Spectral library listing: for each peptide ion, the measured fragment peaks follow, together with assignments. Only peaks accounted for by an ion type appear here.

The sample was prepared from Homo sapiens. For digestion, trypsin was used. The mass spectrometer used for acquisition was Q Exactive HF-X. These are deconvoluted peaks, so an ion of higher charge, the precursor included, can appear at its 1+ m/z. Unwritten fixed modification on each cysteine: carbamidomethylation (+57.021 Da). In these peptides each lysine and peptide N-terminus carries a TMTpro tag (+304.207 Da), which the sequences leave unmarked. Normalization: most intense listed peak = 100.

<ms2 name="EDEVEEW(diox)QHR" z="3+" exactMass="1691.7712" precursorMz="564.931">
<mass>110.072 112.087 158.093 175.119 201.124 212.109 229.119 241.082 245.077 259.093 266.125 295.152 305.214 312.178 406.263 422.226 423.211 434.258 440.237 549.285 640.294 650.333 658.307 678.328 749.402 769.340 777.396 787.350 878.443 898.378 906.438 916.391 1015.462 1035.480</mass>
<ab>32.1 6.4 9.7 62.9 3.6 10.2 3.4 6.0 7.1 5.8 6.3 4.6 11.5 23.5 3.9 5.5 13.7 19.5 41.8 65.8 11.5 15.9 20.5 100.0 8.9 11.6 24.1 22.6 3.4 12.0 11.6 29.3 3.5 5.7</ab>
<ion>"imm H" "imm R-NH3" "y1-NH3" "y1" "int EV-CO" "y3-NH3(2+)" "int EV" "int EE-H2O" "int DE" "int EE" "int QH" "y2-NH3" "whole tag" "y2" "a1" "y3-H2O" "y3-NH3" "b1" "y3" "b2" "y4-H2O" "a3" "y4" "b3" "a4" "y5-H2O" "b4" "y5" "a5" "y6-H2O" "b5" "y6" "y7" "b6"</ion>
</ms2>
Certainty: probable

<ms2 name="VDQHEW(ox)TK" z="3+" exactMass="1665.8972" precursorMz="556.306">
<mass>110.072 239.114 249.098 266.125 267.109 305.214 368.717 376.288 381.151 395.167 404.283 451.321 519.310 552.369 619.374 647.370 736.433 754.443 756.434 784.428 865.472 883.485 885.475 913.471</mass>
<ab>100.0 1.7 10.1 2.5 5.0 7.9 2.1 4.1 2.1 1.7 8.8 17.3 33.7 17.7 8.0 50.8 2.6 11.2 8.3 15.6 3.4 6.3 3.7 9.5</ab>
<ion>"imm H" "int HE-CO" "int HE-H2O" "int QH" "int HE" "whole tag" "y3-H2O(2+)" "a1" "int DQH" "int QHE" "b1" "y1" "b2" "y2" "a3" "b3" "y3-H2O" "y3" "a4" "b4" "y4-H2O" "y4" "a5" "b5"</ion>
</ms2>
Certainty: probable

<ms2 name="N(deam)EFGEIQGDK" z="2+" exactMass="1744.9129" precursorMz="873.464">
<mass>305.214 420.242 451.321 549.284 566.349 623.370 734.403 751.429 864.513 882.418 995.506 1050.572 1123.559 1180.586 1197.642</mass>
<ab>59.2 100.0 97.3 19.1 16.0 45.3 8.8 23.7 6.7 47.0 7.8 16.0 26.0 10.0 10.5</ab>
<ion>"whole tag" "b1" "y1" "b2" "y2" "y3" "y4-NH3" "y4" "y5" "b5" "b6" "y7" "b7" "b8" "y8"</ion>
</ms2>
Certainty: confident